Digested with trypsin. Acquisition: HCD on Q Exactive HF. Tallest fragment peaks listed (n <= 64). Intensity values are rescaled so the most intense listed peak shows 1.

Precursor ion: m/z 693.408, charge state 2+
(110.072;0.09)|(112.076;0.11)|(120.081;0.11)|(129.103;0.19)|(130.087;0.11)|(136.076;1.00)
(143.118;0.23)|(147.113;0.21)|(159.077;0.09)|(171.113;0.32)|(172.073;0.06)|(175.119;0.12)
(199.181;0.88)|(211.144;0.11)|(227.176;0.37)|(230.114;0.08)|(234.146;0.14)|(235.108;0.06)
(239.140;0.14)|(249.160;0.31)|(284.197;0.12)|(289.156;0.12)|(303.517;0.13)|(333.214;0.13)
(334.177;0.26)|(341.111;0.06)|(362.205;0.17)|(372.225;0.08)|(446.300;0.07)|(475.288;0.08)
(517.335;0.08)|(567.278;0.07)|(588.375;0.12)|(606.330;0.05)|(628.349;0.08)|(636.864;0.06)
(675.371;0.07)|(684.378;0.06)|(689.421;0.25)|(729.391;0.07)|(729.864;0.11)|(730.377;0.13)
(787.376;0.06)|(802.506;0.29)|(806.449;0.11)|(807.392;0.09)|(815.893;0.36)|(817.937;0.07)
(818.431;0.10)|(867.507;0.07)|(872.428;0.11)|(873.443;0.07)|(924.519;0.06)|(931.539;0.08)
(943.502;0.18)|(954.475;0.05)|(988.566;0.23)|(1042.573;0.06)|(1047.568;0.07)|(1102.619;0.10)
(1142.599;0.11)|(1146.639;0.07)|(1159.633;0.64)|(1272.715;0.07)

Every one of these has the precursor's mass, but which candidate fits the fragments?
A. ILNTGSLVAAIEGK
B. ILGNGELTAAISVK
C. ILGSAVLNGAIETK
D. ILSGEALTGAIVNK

Answer: B (ILGNGELTAAISVK).

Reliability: secure, 99%
Fragment annotation: 147.113 y1 | 333.214 y3 | 446.300 y4 | 517.335 y5 | 588.375 y6 | 689.421 y7 | 802.506 y8 | 931.539 y9 | 988.566 y10 | 1102.619 y11 | 1159.633 y12 | 1272.715 y13 | 636.864 y13++ | 227.176 b2 | 284.197 b3 | 129.103 y1-H2O | 130.087 y1-NH3 | 1142.599 y12-NH3 | 628.349 y13-NH3++ | 567.278 b6-NH3 | 199.181 a2